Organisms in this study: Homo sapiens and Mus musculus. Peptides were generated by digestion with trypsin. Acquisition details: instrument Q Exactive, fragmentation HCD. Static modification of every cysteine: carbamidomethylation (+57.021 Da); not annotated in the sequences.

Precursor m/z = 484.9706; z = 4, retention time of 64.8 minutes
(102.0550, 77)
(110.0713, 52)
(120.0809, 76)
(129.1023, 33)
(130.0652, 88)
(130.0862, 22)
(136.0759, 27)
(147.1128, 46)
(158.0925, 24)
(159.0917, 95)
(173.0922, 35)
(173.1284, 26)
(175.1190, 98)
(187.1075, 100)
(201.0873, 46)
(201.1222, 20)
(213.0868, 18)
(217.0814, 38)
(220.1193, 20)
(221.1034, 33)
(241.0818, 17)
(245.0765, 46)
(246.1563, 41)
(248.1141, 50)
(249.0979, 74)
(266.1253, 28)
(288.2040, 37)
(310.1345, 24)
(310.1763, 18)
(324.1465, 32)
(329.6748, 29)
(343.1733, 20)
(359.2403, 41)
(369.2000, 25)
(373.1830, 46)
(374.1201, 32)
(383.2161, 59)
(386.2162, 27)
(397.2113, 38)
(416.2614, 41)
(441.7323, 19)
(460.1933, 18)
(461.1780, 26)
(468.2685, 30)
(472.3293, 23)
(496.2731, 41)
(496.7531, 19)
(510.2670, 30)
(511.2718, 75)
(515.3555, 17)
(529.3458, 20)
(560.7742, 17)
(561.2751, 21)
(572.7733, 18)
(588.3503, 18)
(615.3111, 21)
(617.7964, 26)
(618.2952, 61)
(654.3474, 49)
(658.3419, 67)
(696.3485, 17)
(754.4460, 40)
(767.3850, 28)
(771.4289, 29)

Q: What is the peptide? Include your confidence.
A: QHPDWEDEELFQHAR
Reliability: 0.99
Alternative assignments: nothing close

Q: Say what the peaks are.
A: immonium E (102.0550); immonium H (110.0713); immonium F (120.0809); y1-17 (158.0925); immonium W (159.0917); y1 (175.1190); y5^3 (220.1193); y2 (246.1563); b2-18 (248.1141); b2-17 (249.0979); b2 (266.1253); y5^2 (329.6748); internal-EDE (374.1201); y3 (383.2161); y6^2 (386.2162); y7-18^2 (441.7323); b4-18 (460.1933); b4-17 (461.1780); y4 (511.2718); y9^2 (572.7733); y5 (658.3419); y6 (771.4289)